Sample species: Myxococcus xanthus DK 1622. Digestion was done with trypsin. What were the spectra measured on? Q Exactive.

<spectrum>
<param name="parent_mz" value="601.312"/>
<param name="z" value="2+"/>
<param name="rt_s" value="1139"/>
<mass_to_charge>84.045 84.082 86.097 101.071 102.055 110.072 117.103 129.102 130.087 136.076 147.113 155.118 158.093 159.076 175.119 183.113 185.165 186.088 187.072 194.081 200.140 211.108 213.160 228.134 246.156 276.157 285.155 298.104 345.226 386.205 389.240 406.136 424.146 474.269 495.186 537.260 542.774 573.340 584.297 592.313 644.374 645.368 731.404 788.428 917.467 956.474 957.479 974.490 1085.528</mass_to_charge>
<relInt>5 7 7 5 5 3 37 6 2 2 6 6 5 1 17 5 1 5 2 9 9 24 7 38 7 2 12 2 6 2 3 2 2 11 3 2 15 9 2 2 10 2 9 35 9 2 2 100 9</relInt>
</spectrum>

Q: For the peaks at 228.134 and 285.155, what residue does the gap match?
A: gap=57.021; residue=glycine (G); residue mass=57.021

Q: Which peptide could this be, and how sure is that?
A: VQGEGSAVEVAR (confidence 99%)

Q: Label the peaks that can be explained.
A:
mz,ion
84.045,imm. E-H2O
101.071,imm. Q
102.055,imm. E
158.093,y1-NH3
159.076,internal-SA
175.119,y1
186.088,internal-QG
187.072,internal-GE
200.140,a2
211.108,b2-NH3
228.134,b2
246.156,y2
285.155,b3
345.226,y3
386.205,y8-NH3^2
474.269,y4
542.774,y11-H2O^2
573.340,y5
592.313,prec-H2O^2
644.374,y6
731.404,y7
788.428,y8
917.467,y9
956.474,b10
957.479,y10-NH3
974.490,y10
1085.528,y11-NH3